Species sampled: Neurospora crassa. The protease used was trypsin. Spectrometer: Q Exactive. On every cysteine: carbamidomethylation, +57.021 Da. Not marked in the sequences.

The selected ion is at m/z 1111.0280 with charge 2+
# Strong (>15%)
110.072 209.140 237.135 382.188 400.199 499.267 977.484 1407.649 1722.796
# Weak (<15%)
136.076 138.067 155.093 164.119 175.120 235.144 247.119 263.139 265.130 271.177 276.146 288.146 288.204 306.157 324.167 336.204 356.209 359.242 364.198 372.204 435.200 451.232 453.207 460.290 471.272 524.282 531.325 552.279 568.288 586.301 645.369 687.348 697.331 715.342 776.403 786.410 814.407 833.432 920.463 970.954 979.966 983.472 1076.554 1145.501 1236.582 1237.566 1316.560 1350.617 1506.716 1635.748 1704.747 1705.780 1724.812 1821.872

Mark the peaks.
175.120 = y1 +R, 288.204 = y2 +L, 359.242 = y3 +A, 460.290 = y4 +T, 531.325 = y5 +A, 645.369 = y7 +GG, 776.403 = y8 +M, 833.432 = y9 +G, 920.463 = y10 +S, 977.484 = y11 +G, 1076.554 = y12 +V, 1236.582 = y13 +C, 1350.617 = y14 +N, 1407.649 = y15 +G, 1506.716 = y16 +V, 1635.748 = y17 +E, 1722.796 = y18 +S, 1821.872 = y19 +V, 979.966 = y20++ +H, 263.139 = b2 +YV, 400.199 = b3 +H, 499.267 = b4 +V, 586.301 = b5 +S, 715.342 = b6 +E, 814.407 = b7 +V, 1145.501 = b10 +GNC, 271.177 = y2-NH3, 1705.780 = y18-NH3, 970.954 = y20-H2O++, 382.188 = b3-H2O, 568.288 = b5-H2O, 697.331 = b6-H2O, 235.144 = a2, 372.204 = a3, 471.272 = a4, 687.348 = a6, 786.410 = a7, 209.140 = int VH-CO, 237.135 = int VH, 306.157 = int HVS-H2O, 324.167 = int HVS, 336.204 = int VHV, 453.207 = int HVSE, 110.072 = immonium H, 136.076 = immonium Y

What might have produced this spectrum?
{"YVHVSEVGNCVGSGMGGATALR": "firm, 99%"}

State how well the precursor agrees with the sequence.
Theoretical m/z = 1111.0281, thus error = -0.1 ppm.

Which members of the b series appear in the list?
b2, b3, b4, b5, b6, b7 and b10.